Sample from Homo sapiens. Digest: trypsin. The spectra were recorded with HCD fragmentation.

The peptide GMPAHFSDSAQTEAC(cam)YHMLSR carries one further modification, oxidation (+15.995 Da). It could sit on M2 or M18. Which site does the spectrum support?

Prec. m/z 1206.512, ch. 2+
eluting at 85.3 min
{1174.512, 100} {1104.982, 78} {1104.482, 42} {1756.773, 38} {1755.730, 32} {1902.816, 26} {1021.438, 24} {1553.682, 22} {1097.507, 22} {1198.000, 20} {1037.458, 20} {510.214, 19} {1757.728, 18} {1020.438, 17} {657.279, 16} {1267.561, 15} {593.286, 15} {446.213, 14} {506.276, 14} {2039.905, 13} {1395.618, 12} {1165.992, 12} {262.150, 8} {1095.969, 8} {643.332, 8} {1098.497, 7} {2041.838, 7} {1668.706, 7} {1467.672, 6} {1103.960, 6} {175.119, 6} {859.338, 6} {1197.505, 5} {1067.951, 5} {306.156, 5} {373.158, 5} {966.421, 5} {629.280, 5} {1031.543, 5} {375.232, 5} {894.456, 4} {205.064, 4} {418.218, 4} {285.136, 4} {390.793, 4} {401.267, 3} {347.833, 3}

With the modification on M2 there is a fit to y19^2 at 1104.482, y15 at 1755.730 and y16 at 1902.816; with it on M18 there is not. Assigned site M2: GM(ox)PAHFSDSAQTEAC(cam)YHMLSR.

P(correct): 99%
Peak annotations: 175.119 (y1) | 262.150 (y2) | 375.232 (y3) | 506.276 (y4) | 643.332 (y5) | 966.421 (y7) | 1037.458 (y8) | 1267.561 (y10) | 1395.618 (y11) | 1553.682 (y13) | 1668.706 (y14) | 1755.730 (y15) | 1902.816 (y16) | 1020.438 (y17^2) | 1104.482 (y19^2) | 205.064 (b2) | 373.158 (b4) | 510.214 (b5) | 657.279 (b6) | 859.338 (b8) | 1095.969 (y19-NH3^2) | 446.213 (b5-CH4SO) | 593.286 (b6-CH4SO) | 1174.512 (prec-CH4SO^2) | 1197.505 (prec-H2O^2) | 1198.000 (prec-NH3^2) | 285.136 (internal-HF) | 306.156 (internal-PAH) | 1104.982 (y19^2+i)